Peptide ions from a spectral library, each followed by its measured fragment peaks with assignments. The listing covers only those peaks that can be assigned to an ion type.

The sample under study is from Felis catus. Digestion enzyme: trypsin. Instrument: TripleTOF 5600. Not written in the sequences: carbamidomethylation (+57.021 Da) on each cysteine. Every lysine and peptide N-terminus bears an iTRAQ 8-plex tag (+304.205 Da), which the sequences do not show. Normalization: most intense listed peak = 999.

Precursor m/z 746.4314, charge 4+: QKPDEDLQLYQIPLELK
101.072 106 Imm-Q
136.076 773 Imm-Y
305.210 551 whole tag
340.188 361 int. PLE
433.263 256 b1
433.283 444 b2++
451.319 999 y1
452.302 183 y5++
453.272 121 int. IPLE
564.396 261 y2
675.429 165 y3-H2O
693.445 139 y3
781.941 529 b8++
806.534 138 y4
865.567 138 b2
903.566 478 y5
1077.651 293 b4
1206.689 124 b5
1321.720 666 b6
1434.824 255 b7
1967.035 194 b11
Estimated confidence: 0.99

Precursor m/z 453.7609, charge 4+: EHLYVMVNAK
104.053 119 Imm-M
110.072 619 Imm-H
136.076 600 Imm-Y
214.120 58 int. VN
277.160 74 b2-H2O++
305.211 219 whole tag
406.255 46 a1
434.257 698 b1
451.313 739 y1
522.354 273 y2
539.295 102 b6++
543.320 175 a2
553.298 42 b2-H2O
571.313 999 b2
636.394 126 y3
656.398 120 a3
684.393 813 b3
819.460 248 a4
847.461 824 b4
849.491 44 y5-NH3
946.530 481 b5
Estimated confidence: 0.99

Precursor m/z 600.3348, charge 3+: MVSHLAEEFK
110.073 999 Imm-H
371.205 168 b4-H2O++
380.211 228 b4++
451.319 553 y1
535.321 172 b2
598.387 163 y2
604.339 164 b3-H2O
622.352 485 b3
727.432 246 y3
741.405 117 b4-H2O
759.404 114 b4
Estimated confidence: 0.99

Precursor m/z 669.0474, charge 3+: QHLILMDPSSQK
110.073 439 Imm-H
157.097 120 int. PS-CO
185.092 76 int. PS
305.208 103 whole tag
360.158 65 int. LMD
405.276 57 a1
433.266 999 b1
434.284 77 y1-NH3
451.310 374 y1
455.289 76 b5++
552.314 62 b2-H2O
562.354 40 y2-NH3
570.327 453 b2
578.324 40 b7++
579.379 115 y2
655.420 126 a3
666.391 58 b3-NH3
666.411 152 y3
683.412 635 b3
753.427 190 y4
768.496 88 a4
796.500 195 b4
832.483 32 y5-H2O
850.486 290 y5
909.592 69 b5
965.520 47 y6
1155.669 86 b7
Estimated confidence: 0.99

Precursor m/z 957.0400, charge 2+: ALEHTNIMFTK
348.250 15 a1
376.246 149 b1
451.323 43 y1
461.344 17 a2
476.758 15 b6-H2O++
489.336 80 b2
552.362 48 y2
590.376 16 a3
607.823 15 b8++
618.368 113 b3
699.422 21 y3
755.435 46 b4
830.461 35 y4
856.489 39 b5
948.049 16 prec-H2O++
948.552 21 prec-H2O++ isotope
970.531 36 b6
1057.620 39 y6
1083.611 31 b7
1214.663 18 b8
1295.695 33 y8
1361.721 34 b9
1424.737 38 y9
1444.755 15 b10-H2O
1913.070 999 prec
Estimated confidence: 0.99